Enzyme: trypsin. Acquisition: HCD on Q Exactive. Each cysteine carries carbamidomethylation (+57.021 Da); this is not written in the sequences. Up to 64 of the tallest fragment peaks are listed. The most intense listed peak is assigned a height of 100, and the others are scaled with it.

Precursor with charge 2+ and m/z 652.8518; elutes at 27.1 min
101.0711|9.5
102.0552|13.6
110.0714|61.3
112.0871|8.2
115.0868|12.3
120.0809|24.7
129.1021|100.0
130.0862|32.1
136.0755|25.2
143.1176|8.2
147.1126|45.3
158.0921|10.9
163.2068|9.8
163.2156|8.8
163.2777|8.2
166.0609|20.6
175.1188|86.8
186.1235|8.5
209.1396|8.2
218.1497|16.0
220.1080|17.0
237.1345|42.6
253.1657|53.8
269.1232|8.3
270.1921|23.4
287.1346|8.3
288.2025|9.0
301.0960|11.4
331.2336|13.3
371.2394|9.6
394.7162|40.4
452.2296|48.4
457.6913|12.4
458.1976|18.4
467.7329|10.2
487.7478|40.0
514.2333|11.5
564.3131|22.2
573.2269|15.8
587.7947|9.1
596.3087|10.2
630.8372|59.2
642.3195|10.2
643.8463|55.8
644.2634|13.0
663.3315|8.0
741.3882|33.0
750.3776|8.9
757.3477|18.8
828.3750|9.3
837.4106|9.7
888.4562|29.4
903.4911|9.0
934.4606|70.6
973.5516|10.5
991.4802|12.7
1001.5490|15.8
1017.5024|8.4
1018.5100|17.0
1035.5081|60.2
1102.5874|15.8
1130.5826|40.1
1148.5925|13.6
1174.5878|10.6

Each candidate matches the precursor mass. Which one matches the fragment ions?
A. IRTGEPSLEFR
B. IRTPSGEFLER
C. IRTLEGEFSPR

Select B (IRTPSGEFLER).

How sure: confident
Assigned peaks: 102.06 is immonium E, 112.09 is immonium R-NH3, 120.08 is immonium F, 158.09 is y1-NH3, 175.12 is y1, 253.17 is b2-NH3, 270.19 is b2, 287.13 is y2-NH3, 371.24 is b3, 467.73 is y8²⁺, 564.31 is y4, 587.79 is y10-NH3²⁺, 596.31 is y10²⁺, 643.85 is p-H2O²⁺, 741.39 is b7, 750.38 is y6, 837.41 is y7, 888.46 is b8, 934.46 is y8, 973.55 is a9, 1001.55 is b9, 1017.50 is y9-H2O, 1035.51 is y9, 1102.59 is a10, 1130.58 is b10, 1174.59 is y10-NH3